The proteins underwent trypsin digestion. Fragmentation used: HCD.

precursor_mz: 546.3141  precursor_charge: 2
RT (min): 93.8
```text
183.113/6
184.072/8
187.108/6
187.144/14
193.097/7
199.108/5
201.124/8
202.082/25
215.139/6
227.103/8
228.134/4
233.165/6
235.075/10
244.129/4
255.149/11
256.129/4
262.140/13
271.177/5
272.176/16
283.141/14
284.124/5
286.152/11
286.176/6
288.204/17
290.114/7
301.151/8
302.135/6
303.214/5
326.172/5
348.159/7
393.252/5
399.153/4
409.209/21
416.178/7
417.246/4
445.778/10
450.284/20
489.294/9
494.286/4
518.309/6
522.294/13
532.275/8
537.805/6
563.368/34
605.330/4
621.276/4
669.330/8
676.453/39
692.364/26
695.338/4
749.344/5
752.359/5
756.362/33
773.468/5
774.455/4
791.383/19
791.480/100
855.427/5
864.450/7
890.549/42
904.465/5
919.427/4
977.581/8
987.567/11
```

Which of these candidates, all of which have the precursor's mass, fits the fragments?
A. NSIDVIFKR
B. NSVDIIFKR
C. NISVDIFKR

(B)

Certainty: 99%
Identified fragments:
ion	m/z
y2	303.214
y3	450.284
y4	563.368
y5	676.453
y6	791.480
y7	890.549
y7++	445.778
y8	977.581
y8++	489.294
b2	202.082
b3	301.151
b4	416.178
y6-H2O	773.468
y6-NH3	774.455
b2-H2O	184.072
b3-H2O	283.141
b3-NH3	284.124
b4-NH3	399.153
parent-NH3++	537.805
SV internal	187.108
SVD internal	302.135
Likely interfering peptide: DGYSM(ox)IFDK, 2+, precursor 546.24. Ions: y2 262.140, y3 409.209, y4 522.294, y5 669.330, y6 756.362, y7 919.427